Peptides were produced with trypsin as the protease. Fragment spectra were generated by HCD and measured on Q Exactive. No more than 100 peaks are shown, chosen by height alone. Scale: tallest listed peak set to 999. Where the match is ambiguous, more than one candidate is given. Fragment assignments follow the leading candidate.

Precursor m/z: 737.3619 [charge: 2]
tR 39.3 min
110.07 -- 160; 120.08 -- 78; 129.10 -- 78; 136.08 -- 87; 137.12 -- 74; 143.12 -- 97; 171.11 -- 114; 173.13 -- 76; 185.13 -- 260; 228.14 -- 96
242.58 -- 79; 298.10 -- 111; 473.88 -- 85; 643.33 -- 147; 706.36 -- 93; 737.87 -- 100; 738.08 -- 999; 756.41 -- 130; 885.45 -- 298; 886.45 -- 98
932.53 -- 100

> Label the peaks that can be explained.
185.13 (y1) | 643.33 (y5) | 756.41 (y6) | 885.45 (y7) | 171.11 (b2) | 228.14 (b3) | 143.12 (a2) | 886.45 (y7 isotope)

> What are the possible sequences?
1. VAGM(ox)DVELTVEER(+10) 99%

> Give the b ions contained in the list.
b2 and b3.

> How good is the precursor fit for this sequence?
With a calculated m/z of 737.3601, the error comes to +2.5 ppm.